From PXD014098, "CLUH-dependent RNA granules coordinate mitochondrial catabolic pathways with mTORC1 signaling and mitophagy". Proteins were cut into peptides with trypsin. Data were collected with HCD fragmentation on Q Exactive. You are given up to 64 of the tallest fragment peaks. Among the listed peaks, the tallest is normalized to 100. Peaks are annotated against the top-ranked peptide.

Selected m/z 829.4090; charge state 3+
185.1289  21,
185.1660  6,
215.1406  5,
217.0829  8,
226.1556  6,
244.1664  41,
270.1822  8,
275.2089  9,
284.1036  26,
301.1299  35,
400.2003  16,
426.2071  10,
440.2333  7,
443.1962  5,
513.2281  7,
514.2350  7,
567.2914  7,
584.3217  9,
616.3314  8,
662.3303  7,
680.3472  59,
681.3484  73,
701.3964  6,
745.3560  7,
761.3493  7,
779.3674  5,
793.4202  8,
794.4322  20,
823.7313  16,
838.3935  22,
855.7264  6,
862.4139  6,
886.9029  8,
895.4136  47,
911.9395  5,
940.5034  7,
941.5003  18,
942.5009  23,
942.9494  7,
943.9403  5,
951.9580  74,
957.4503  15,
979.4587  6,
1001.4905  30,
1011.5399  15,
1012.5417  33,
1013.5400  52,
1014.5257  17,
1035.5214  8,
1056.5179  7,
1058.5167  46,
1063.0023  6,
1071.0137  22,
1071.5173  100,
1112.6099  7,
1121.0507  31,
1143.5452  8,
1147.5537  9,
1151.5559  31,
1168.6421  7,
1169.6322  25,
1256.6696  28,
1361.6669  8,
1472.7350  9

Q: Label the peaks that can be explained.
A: {"275.21": "y2", "426.21": "y3", "761.35": "y6", "1147.55": "y9", "745.36": "y12 2+", "838.39": "y13 2+", "895.41": "y14 2+", "951.96": "y15 2+", "1001.49": "y16 2+", "1058.52": "y17 2+", "1151.56": "y18 2+", "185.13": "b2", "584.32": "b5", "886.90": "y14-NH3 2+", "942.95": "y15-H2O 2+", "567.29": "b5-NH3", "794.43": "b7-NH3", "823.73": "precursor-NH3 3+", "400.20": "int(WNV)"}

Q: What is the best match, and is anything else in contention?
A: {"AIWNVINWENVTERYTAC(triox)KK": "90%"}